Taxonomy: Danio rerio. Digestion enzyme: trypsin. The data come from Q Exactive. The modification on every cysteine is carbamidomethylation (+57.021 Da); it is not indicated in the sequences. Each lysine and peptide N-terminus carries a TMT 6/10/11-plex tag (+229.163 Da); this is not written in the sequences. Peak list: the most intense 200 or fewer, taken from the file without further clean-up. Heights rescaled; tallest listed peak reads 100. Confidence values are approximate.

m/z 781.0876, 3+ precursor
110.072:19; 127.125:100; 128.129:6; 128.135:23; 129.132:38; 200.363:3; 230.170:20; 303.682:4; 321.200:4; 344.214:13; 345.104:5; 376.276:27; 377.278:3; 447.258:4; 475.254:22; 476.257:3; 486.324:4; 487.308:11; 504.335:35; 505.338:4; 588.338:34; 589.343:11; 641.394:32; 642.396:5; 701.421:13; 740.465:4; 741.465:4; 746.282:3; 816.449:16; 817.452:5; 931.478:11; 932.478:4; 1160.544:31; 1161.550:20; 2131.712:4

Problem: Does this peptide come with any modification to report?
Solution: No reportable modification.

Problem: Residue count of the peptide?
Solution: 17 amino acid residues.

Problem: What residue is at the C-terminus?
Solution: K (lysine).

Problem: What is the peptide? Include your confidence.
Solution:
#1 NMILDDGGDLTNLVHQK (prob. 99%)

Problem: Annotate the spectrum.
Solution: 110.072: immonium H, 127.125: tag reporter, 128.129: tag reporter, 128.135: tag reporter, 129.132: tag reporter, 230.170: tag ion, 321.200: y3++, 344.214: b1, 345.104: internal-DDGG, 376.276: y1, 377.278: y1 isotope, 447.258: a2, 475.254: b2, 476.257: b2 isotope, 486.324: y2-H2O, 487.308: y2-NH3, 504.335: y2, 505.338: y2 isotope, 588.338: b3, 589.343: b3 isotope, 641.394: y3, 642.396: y3 isotope, 701.421: b4, 740.465: y4, 816.449: b5, 817.452: b5 isotope, 931.478: b6, 932.478: b6 isotope, 1160.544: b9, 1161.550: b9 isotope

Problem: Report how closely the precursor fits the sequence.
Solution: Referenced to the computed m/z of 781.0911, the error is -4.4 ppm.

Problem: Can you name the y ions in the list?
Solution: y1, y2, y3 and y4.